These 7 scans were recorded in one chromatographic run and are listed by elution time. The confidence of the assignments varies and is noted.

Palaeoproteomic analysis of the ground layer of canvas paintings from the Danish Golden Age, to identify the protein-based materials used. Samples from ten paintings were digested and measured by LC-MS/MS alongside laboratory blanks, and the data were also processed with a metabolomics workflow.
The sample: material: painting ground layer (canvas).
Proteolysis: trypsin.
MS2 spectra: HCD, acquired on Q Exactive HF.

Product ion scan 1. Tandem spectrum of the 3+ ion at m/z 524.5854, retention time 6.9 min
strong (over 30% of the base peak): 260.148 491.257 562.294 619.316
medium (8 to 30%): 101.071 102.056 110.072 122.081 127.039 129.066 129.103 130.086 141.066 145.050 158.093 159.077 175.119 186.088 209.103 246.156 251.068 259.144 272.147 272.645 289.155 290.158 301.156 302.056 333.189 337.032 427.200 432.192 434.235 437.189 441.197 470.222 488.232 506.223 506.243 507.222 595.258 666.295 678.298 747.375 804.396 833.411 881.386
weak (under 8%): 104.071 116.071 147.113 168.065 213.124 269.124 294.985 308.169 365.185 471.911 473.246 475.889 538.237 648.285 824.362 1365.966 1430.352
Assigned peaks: 101.071 [a(2)] | 110.072 [H immonium] | 129.066 [b(2)] | 141.066 [int(TG-H2O)] | 158.093 [a(3)] | 159.077 [int(TG)] | 175.119 [y(1)] | 186.088 [b(3)] | 272.645 [y(6)-H2O²⁺] | 301.156 [y(7)-H2O²⁺] | 333.189 [y(3)] | 365.185 [y(9)-H2O²⁺] | 432.192 [b(12)-H2O²⁺] | 434.235 [y(4)] | 437.189 [b(6)] | 441.197 [b(12)²⁺] | 473.246 [y(5)-H2O] | 491.257 [y(5)] | 538.237 [b(7)] | 562.294 [y(6)] | 595.258 [b(8)] | 619.316 [y(7)] | 648.285 [b(18)²⁺] | 666.295 [b(9)] | 747.375 [y(9)] | 804.396 [y(10)] | 824.362 [b(11)] | 881.386 [b(12)]
Best match: AGGGGHTGATGGAGAGTGTR selected as M+1
Certainty: 99%
Modified residues: none; Molecular formula: C60H99N25O25; Theoretical neutral mass: 1569.7244 Da; Matched intensity: 55%; Bond coverage: 16 of 19

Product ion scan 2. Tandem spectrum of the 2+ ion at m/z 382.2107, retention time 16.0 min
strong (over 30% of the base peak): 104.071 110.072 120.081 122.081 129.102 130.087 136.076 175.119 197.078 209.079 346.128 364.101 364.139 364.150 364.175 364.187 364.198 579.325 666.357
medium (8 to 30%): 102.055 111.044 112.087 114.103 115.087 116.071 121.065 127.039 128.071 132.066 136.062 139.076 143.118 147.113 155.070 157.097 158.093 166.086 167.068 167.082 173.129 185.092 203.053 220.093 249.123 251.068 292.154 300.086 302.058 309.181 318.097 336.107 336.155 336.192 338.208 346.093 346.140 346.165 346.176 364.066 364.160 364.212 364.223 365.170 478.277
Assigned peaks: 112.087 [R-NH3 immonium] | 120.081 [F immonium] | 157.097 [a(2)] | 158.093 [y(1)-NH3] | 167.082 [b(2)-H2O] | 175.119 [y(1)] | 185.092 [b(2)] | 579.325 [y(5)] | 666.357 [y(6)]
Best match: PSFSVAR
Certainty: 55%
Other possibilities: PSTFVGR [5%]

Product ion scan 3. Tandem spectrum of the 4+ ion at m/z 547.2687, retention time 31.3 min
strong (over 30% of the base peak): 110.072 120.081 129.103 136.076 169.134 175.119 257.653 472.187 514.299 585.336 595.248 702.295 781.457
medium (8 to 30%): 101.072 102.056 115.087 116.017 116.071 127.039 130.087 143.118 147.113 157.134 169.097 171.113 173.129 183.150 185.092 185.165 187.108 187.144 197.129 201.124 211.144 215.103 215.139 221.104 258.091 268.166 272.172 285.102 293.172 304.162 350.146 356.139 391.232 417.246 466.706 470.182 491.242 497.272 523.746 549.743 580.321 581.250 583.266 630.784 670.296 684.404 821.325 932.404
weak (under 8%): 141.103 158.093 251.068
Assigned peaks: 110.072 [H immonium] | 141.103 [int(AP-CO)] | 143.118 [int(VA-CO)] | 158.093 [y(1)-NH3] | 169.097 [int(AP)] | 169.134 [int(PV-CO)] | 171.113 [int(VA)] | 175.119 [y(1)] | 183.150 [int(LP-CO)] | 187.108 [int(VD-CO)] | 197.129 [int(PV)] | 211.144 [int(LP)] | 215.103 [int(VD)] | 221.104 [b(2)-CH4SO] | 257.653 [y(4)²⁺] | 258.091 [int(PC[Carbamidomethyl])] | 268.166 [int(PVA)] | 285.102 [b(2)] | 293.172 [y(5)²⁺] | 304.162 [y(2)] | 350.146 [int(PHD)] | 356.139 [b(3)] | 391.232 [y(7)²⁺] | 417.246 [y(3)] | 466.706 [b(8)²⁺] | 470.182 [b(4)] | 472.187 [int(DPC[Carbamidomethyl]V)] | 497.272 [y(4)-NH3] | 514.299 [y(4)] | 583.266 [b(5)] | 585.336 [y(5)] | 595.248 [b(10)²⁺] | 684.404 [y(6)] | 702.295 [b(12)²⁺] | 781.457 [y(7)] | 932.404 [b(8)]
Best match: M[Oxidation]HANLPHDPC[Carbamidomethyl]VDPVAPLQ[Deamidated]R selected as M+2
Certainty: 65%

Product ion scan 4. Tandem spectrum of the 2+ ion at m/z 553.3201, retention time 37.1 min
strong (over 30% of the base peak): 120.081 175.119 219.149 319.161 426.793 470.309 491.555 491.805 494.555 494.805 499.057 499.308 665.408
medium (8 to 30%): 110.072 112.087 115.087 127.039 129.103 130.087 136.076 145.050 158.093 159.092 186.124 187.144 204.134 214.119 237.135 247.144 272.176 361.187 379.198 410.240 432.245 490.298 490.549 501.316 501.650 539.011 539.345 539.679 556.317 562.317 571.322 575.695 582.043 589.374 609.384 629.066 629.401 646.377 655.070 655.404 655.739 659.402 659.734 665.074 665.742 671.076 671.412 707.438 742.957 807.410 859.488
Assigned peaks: 120.081 [F immonium] | 129.103 [y(1)-H2O] | 130.087 [y(1)-NH3] | 186.124 [y(2)-H2O] | 204.134 [y(2)] | 219.149 [a(2)] | 247.144 [b(2)] | 319.161 [y(3)] | 361.187 [b(3)] | 432.245 [y(4)] | 646.377 [y(6)] | 859.488 [y(8)]
Best match: FVNVTLIN[Deamidated]GK
Certainty: 90%
Modified residues: deamidation on N8; Molecular formula: C51H84N12O15; Theoretical neutral mass: 1104.6179 Da; Matched intensity: 23%; Bond coverage: 6 of 9

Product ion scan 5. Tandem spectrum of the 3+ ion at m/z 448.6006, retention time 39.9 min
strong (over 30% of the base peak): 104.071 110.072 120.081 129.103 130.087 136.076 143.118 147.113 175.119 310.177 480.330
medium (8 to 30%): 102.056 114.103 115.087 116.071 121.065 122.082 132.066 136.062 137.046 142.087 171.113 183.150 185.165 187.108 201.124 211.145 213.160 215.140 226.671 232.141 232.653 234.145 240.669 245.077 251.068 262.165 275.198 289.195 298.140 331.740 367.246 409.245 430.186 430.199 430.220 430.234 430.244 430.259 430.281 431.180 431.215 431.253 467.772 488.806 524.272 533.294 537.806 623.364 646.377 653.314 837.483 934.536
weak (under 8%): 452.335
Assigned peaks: 102.056 [E immonium] | 129.103 [y(1)-H2O] | 130.087 [y(1)-NH3] | 143.118 [a(2)] | 147.113 [y(1)] | 171.113 [b(2)] | 234.145 [y(2)] | 533.294 [y(5)] | 537.806 [y(9)²⁺] | 646.377 [y(6)]
Best match: GIVLEK[Carboxymethyl]LGIESK
Certainty: 70%

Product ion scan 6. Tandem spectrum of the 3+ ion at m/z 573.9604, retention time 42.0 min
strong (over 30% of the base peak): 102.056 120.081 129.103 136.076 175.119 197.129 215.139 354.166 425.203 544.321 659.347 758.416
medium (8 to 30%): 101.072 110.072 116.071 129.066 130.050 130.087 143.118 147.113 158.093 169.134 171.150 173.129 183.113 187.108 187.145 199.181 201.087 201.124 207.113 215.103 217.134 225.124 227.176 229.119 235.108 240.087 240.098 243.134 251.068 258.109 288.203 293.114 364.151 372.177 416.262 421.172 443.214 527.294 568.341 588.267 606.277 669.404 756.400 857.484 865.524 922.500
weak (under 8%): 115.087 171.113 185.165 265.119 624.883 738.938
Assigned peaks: 101.072 [Q immonium] | 102.056 [a(1)] | 136.076 [Y immonium] | 158.093 [y(1)-NH3] | 175.119 [y(1)] | 187.108 [int(VD-CO)] | 201.087 [int(EA)] | 207.113 [int(AY-CO)] | 215.103 [int(VD)] | 215.139 [a(2)] | 225.124 [b(2)-H2O] | 235.108 [int(AY)] | 243.134 [b(2)] | 258.109 [int(Q[Deamidated]Q)] | 265.119 [int(YQ[Deamidated]-CO)] | 288.203 [y(2)] | 293.114 [int(YQ[Deamidated])] | 354.166 [b(3)-H2O] | 364.151 [int(EAY)] | 372.177 [b(3)] | 416.262 [y(3)] | 421.172 [int(YQ[Deamidated]Q)] | 425.203 [b(4)-H2O] | 443.214 [b(4)] | 527.294 [y(4)-NH3] | 544.321 [y(4)] | 588.267 [b(5)-H2O] | 606.277 [b(5)] | 659.347 [y(5)] | 758.416 [y(6)] | 857.484 [y(7)]
Best match: ELEAYQ[Deamidated]QVVDQQLR
Certainty: 45%
Other possibilities: ELEAYQQ[Deamidated]VVDQQLR [40%]

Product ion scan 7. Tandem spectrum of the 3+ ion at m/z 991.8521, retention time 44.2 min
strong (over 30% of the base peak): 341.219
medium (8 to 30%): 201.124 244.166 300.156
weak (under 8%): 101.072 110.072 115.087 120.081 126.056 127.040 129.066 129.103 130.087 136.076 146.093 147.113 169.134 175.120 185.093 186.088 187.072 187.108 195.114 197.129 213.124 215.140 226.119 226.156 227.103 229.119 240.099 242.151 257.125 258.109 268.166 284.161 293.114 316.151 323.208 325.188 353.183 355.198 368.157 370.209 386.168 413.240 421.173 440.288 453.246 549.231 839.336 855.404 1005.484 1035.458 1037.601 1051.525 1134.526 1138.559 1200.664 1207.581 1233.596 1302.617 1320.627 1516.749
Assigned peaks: 101.072 [Q immonium] | 110.072 [H immonium] | 129.066 [int(AG)] | 129.103 [y(1)-H2O] | 130.087 [y(1)-NH3] | 136.076 [Y immonium] | 147.113 [y(1)] | 169.134 [int(PV-CO)] | 185.093 [int(SP)] | 186.088 [int(GQ)] | 187.108 [int(VS)] | 195.114 [int(PP)] | 197.129 [int(PV)] | 201.124 [a(2)] | 226.156 [y(2)-H2O] | 227.103 [int(PE)] | 229.119 [b(2)] | 240.099 [int(EQ-H2O)] | 242.151 [int(QI)] | 244.166 [y(2)] | 257.125 [int(QQ)] | 258.109 [int(EQ)] | 268.166 [int(PVA)] | 284.161 [int(VSP)] | 293.114 [int(YE)] | 316.151 [b(3)] | 323.208 [y(3)-H2O] | 325.188 [int(PVAG)] | 341.219 [y(3)] | 355.198 [int(SPVA)] | 368.157 [int(EQQ-H2O)] | 370.209 [int(QQI)] | 386.168 [int(EQQ)] | 421.173 [int(QYE)] | 440.288 [y(4)] | 453.246 [int(PVAGQ)] | 549.231 [int(QYEQ)] | 839.336 [b(7)] | 1035.458 [b(9)] | 1037.601 [y(9)] | 1134.526 [b(10)] | 1200.664 [y(10)] | 1233.596 [b(11)] | 1302.617 [b(12)-H2O] | 1320.627 [b(12)] | 1516.749 [b(14)]
Best match: DISPEC[Carbamidomethyl]HPVVVSPVAGQYEQQIVVPPK selected as M+1
Certainty: 99%
Modified residues: carbamidomethylation on C6; Molecular formula: C133H210N34O41S; Theoretical neutral mass: 2971.5113 Da; Matched intensity: 83%; Bond coverage: 14 of 26